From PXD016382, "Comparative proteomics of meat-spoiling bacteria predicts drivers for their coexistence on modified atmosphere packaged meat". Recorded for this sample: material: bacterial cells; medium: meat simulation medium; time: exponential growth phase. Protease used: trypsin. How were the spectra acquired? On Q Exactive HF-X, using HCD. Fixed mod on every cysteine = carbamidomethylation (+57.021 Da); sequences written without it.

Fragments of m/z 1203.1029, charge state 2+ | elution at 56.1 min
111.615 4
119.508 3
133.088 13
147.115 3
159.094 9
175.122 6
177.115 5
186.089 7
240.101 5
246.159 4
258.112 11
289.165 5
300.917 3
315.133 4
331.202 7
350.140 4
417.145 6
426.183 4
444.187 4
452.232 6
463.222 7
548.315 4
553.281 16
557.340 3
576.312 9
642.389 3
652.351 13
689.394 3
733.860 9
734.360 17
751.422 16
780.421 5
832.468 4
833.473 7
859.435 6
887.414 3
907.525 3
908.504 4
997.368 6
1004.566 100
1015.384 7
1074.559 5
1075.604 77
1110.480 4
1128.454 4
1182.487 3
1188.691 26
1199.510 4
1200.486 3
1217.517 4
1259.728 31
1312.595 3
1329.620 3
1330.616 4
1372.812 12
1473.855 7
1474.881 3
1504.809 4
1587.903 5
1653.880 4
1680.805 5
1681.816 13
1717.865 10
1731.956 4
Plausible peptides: {"EQWN(+0.98)DGSNTLAIAPGVVVTYNR": "95%"}
Modified residues: deamidation on N4
Formula: C105H161N29O36
Mass error: +10.5 ppm
Matched intensity: 68%
Protein: Arginine deiminase (arcA, A0AAW9JM70)
Residues: 347-368
Taxon: Carnobacterium maltaromaticum
Precursor neutral mass: 2404.191 Da
Residues whose order the peaks leave open: E1-Q2, N4-D5, G6-S7, G15-V16
Interpreted peaks:
111.615 4 n/a
119.508 3 n/a
133.088 13 n/a
147.115 3 n/a
159.094 9 Imm-W
175.122 6 y(1)
177.115 5 n/a
186.089 7 n/a
240.101 5 b(2)-H2O
246.159 4 n/a
258.112 11 b(2)
289.165 5 y(2)
300.917 3 n/a
315.133 4 n/a
331.202 7 n/a
350.140 4 n/a
417.145 6 internal-WN(+0.98)D
426.183 4 b(3)-H2O
444.187 4 b(3)
452.232 6 y(3)
463.222 7 n/a
548.315 4 n/a
553.281 16 y(4)
557.340 3 n/a
576.312 9 n/a
642.389 3 n/a
652.351 13 y(5)
689.394 3 n/a
733.860 9 n/a
734.360 17 n/a
751.422 16 y(6)
780.421 5 n/a
832.468 4 y(7)-H2O
833.473 7 y(7)-NH3
859.435 6 n/a
887.414 3 n/a
907.525 3 y(8)
908.504 4 n/a
997.368 6 n/a
1004.566 100 y(9)
1015.384 7 b(9)-H2O
1074.559 5 y(20)^2
1075.604 77 y(10)
1110.480 4 n/a
1128.454 4 n/a
1182.487 3 n/a
1188.691 26 y(11)
1199.510 4 b(11)-H2O
1200.486 3 b(11)-NH3
1217.517 4 b(11)
1259.728 31 y(12)
1312.595 3 b(12)-H2O
1329.620 3 n/a
1330.616 4 b(12)
1372.812 12 y(13)
1473.855 7 y(14)
1474.881 3 n/a
1504.809 4 n/a
1587.903 5 y(15)
1653.880 4 n/a
1680.805 5 n/a
1681.816 13 n/a
1717.865 10 n/a
1731.956 4 y(17)